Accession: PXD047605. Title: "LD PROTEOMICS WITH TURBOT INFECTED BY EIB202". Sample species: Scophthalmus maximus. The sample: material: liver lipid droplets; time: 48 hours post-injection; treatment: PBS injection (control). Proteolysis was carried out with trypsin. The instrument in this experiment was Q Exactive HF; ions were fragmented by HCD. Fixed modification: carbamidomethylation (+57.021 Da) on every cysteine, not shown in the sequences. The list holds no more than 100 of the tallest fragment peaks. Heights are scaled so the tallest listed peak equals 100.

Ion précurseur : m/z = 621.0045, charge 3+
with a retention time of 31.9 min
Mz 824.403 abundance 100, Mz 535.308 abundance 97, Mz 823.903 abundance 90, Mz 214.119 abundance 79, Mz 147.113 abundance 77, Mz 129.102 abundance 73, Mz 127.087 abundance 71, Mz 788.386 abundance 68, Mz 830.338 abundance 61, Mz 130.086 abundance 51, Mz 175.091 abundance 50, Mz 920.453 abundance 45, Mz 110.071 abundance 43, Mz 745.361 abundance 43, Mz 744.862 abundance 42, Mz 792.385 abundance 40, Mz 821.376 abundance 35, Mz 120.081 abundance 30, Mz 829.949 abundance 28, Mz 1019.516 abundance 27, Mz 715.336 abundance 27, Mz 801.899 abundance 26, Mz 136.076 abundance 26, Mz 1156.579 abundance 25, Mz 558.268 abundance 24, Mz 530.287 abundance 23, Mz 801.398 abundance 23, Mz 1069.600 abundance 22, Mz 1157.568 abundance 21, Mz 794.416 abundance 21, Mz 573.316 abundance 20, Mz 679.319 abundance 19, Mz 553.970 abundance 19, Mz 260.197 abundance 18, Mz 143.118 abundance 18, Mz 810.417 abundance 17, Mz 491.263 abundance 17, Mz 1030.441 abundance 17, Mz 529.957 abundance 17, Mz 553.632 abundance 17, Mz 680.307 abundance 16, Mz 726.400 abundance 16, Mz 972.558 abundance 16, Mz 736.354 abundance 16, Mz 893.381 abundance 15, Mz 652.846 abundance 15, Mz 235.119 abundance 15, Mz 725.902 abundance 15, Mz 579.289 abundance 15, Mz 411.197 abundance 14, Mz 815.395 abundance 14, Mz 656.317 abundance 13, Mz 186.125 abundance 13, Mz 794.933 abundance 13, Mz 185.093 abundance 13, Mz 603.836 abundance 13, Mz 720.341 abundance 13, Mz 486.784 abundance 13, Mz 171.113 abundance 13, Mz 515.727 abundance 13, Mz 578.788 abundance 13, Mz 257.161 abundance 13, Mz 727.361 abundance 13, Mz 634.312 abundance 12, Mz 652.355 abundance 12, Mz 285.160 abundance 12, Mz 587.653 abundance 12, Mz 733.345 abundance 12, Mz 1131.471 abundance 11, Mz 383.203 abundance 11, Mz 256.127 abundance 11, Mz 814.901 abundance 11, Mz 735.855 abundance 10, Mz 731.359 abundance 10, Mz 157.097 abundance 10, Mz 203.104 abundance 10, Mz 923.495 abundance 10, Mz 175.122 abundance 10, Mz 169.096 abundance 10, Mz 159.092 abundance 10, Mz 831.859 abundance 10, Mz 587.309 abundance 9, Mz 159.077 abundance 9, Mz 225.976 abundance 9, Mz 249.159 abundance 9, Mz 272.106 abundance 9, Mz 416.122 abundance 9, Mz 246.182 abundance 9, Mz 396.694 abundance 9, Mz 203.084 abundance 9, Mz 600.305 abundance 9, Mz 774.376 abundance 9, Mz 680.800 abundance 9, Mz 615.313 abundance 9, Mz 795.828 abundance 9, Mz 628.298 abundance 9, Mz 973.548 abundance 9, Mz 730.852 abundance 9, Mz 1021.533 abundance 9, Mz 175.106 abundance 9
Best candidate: TTAHFPHPPQCTLLIK
Estimated confidence: very likely, 90%
Modified residues: only the fixed ones; Theoretical neutral mass: 1859.9716 Da; Error: +10.8 ppm; Share of listed intensity explained: 43%; Bond coverage: 10 of 15; Residues whose order the peaks leave open: P9-L13
Fragment assignments: 147.113 y1; 260.197 y2; 972.558 y8; 486.784 y8^2; 1069.600 y9; 535.308 y9^2; 603.836 y10^2; 652.355 y11^2; 725.902 y12^2; 794.416 y13^2; 529.957 y13^3; 829.949 y14^2; 553.632 y14^3; 203.104 b2; 411.197 b4; 558.268 b5; 792.385 b7; 396.694 b7^2; 744.862 b13^2; 801.398 b14^2; 129.102 y1-H2O; 130.086 y1-NH3; 185.093 b2-H2O; 256.127 b3-H2O; 774.376 b7-H2O; 679.319 b12-H2O^2; 735.855 b13-H2O^2; 736.354 b13-NH3^2; 175.106 a2; 383.203 a4; 615.313 p-NH3^3; 110.071 imm H; 120.081 imm F; 530.287 y13^3 iso1; 553.970 y14^3 iso1; 726.400 y12^2 iso1; 745.361 b13^2 iso1; 801.899 b14^2 iso1
Further peaks fit a co-eluting peptide: GGVASGFQHVVTNDMNVK/3 at m/z 620.64, with 214.119 b3; 246.182 y2; 491.263 y4; 720.341 y6; 920.453 y8; 1019.516 y9; 1156.579 y10